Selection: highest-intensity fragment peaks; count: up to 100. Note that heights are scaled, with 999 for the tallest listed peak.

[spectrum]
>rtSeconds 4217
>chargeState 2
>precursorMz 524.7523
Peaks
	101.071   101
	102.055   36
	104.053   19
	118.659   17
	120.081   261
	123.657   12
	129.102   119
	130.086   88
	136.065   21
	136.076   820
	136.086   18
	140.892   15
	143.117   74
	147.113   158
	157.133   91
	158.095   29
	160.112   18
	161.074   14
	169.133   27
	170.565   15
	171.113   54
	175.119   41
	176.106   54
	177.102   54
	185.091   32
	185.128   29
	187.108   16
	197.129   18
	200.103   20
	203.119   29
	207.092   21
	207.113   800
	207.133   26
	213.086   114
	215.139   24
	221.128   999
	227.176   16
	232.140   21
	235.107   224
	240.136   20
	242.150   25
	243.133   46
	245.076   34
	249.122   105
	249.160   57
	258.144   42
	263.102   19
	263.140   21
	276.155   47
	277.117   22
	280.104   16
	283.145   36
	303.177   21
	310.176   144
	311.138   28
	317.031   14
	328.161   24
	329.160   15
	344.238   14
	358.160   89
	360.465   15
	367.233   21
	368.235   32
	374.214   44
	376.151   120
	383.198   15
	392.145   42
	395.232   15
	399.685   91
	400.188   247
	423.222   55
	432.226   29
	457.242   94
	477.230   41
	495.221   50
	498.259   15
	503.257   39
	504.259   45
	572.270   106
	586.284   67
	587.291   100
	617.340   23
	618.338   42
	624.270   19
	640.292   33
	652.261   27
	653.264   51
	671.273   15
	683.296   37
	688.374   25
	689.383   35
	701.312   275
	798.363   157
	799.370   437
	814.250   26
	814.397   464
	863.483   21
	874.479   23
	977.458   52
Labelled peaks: 147.113 y1, 310.176 y2, 457.242 y3, 572.270 y4, 701.312 y5, 814.397 y6, 977.458 y7, 235.107 b2, 477.230 b4, 129.102 y1-H2O, 130.086 y1-NH3, 683.296 y5-H2O, 207.113 a2, 215.139 LE-CO internal, 243.133 LE internal, 245.076 ED internal, 263.102 DF internal, 283.145 FY-CO internal, 311.138 FY internal, 358.160 LED internal, 392.145 EDF internal, 102.055 imm(E), 120.081 imm(F), 136.076 imm(Y)
Top candidate: AYLEDFYK (firm)
Mods: none; Mass error: -1.2 ppm; Explained intensity: 48%; Bond coverage: 7 of 7; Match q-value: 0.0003; Species: Marchantia polymorpha; Observed mass: 1047.490 Da

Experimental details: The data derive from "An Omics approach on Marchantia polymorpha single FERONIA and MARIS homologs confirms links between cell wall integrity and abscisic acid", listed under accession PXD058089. Sample: Marchantia polymorpha. Recorded for this sample: run type: fraction series; material: thallus with rhizoids; pooled conditions: Tak-1, Tak-2, Mpfer-1, Mpmri-1; extract: strong cation exchange fractionation; fraction: SCX fraction 5. enzyme=trypsin. Precursors were fragmented using HCD; instrument: Q Exactive Plus.